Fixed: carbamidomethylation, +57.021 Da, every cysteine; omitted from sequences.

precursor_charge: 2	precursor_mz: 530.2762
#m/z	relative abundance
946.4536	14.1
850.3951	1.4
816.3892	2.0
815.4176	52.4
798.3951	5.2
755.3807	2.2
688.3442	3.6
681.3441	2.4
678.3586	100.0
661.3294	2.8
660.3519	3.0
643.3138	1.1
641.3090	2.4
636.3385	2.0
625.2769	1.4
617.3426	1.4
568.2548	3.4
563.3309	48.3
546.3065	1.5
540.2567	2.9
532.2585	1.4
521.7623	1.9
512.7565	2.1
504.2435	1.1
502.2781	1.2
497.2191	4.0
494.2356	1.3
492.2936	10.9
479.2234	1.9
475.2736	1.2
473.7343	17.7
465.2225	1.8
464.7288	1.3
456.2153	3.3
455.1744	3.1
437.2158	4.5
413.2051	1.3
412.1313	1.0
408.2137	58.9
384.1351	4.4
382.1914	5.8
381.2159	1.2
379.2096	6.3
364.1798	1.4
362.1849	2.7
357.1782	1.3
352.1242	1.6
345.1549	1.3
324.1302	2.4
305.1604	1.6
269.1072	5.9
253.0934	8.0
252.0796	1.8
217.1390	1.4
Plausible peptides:
1. IMHDALGFR (prob. 99%)
Modifications: none; Intensity explained: 90%; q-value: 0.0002; Precursor neutral mass: 1058.538 Da; Residues the ladder does not order: G7-R9
Peak identities: {"217.1390": "a2", "253.0934": "internal-HD", "269.1072": "internal-MH", "305.1604": "y2-17", "324.1302": "internal-HDA", "357.1782": "internal-DALG", "362.1849": "y3-17", "364.1798": "b3-18", "379.2096": "y3", "382.1914": "b3", "384.1351": "internal-MHD", "408.2137": "y7^2", "437.2158": "internal-HDAL", "455.1744": "internal-MHDA", "464.7288": "y8-18^2", "465.2225": "y8-17^2", "473.7343": "y8^2", "492.2936": "y4", "497.2191": "b4", "521.7623": "prec-17^2", "546.3065": "y5-17", "563.3309": "y5", "568.2548": "b5", "660.3519": "y6-18", "661.3294": "y6-17", "678.3586": "y6", "681.3441": "b6", "798.3951": "y7-17", "815.4176": "y7", "946.4536": "y8"}

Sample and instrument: Sample organism: Adineta vaga. Conditions of this sample: material: whole animal soluble protein extract. Peptides were produced with trypsin as the protease. Instrument for these spectra: timsTOF Pro.